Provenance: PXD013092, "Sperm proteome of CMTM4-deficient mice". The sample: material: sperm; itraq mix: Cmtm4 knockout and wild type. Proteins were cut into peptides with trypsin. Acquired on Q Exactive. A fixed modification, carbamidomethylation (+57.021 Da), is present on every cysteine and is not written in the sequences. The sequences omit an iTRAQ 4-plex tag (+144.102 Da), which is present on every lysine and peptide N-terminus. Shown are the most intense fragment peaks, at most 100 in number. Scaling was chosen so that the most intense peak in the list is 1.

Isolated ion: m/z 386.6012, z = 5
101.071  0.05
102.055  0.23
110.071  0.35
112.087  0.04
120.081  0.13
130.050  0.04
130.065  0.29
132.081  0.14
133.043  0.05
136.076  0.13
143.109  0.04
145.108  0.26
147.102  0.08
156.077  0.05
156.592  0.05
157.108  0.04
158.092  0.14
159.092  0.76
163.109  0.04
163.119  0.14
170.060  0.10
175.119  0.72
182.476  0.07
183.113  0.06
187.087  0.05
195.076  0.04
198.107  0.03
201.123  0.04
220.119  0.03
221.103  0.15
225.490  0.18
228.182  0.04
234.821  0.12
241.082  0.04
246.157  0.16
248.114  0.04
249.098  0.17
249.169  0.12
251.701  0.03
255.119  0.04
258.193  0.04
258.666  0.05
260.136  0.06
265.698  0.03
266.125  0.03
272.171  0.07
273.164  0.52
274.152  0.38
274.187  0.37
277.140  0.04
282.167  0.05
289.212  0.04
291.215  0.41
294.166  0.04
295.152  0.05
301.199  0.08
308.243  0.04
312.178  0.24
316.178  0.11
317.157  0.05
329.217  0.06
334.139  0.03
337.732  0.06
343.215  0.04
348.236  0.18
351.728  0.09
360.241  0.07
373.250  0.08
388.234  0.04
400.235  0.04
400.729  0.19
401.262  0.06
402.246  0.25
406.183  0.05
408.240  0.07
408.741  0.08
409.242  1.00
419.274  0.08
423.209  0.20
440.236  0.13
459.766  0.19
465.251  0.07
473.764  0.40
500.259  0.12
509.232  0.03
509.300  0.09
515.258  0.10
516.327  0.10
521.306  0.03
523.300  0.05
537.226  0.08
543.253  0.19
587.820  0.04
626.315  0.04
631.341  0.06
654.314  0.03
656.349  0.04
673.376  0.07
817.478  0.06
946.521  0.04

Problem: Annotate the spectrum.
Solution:
* 101.071 = Q immonium
* 102.055 = E immonium
* 110.071 = H immonium
* 112.087 = R-NH3 immonium
* 145.108 = whole tag
* 156.592 = y(2)++
* 157.108 = y(1)-H2O
* 158.092 = y(1)-NH3
* 159.092 = W immonium
* 175.119 = y(1)
* 234.821 = b(3)+++
* 266.125 = int. QH
* 273.164 = b(4)+++
* 294.166 = y(2)-H2O
* 295.152 = y(2)-NH3
* 312.178 = y(2)
* 316.178 = b(5)+++
* 343.215 = b(3)-NH3++
* 351.728 = b(3)++
* 400.235 = b(4)-H2O++
* 400.729 = b(4)-NH3++
* 402.246 = int. KE
* 409.242 = b(4)++
* 423.209 = y(3)-NH3
* 440.236 = y(3)
* 465.251 = b(5)-NH3++
* 473.764 = b(5)++
* 523.300 = b(6)++
* 587.820 = b(7)++
* 626.315 = y(4)
* 817.478 = b(4)
* 946.521 = b(5)

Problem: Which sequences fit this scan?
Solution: RKEDEVEEWQHR
Est. probability: 99%

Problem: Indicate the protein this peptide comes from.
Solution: Ezrin (Ezr, P26040), residues 437 to 448.

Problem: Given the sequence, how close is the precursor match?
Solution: The calculated m/z comes out at 386.6022, for an error of -2.5 ppm.

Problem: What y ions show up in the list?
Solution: y1, y2, y3 and y4.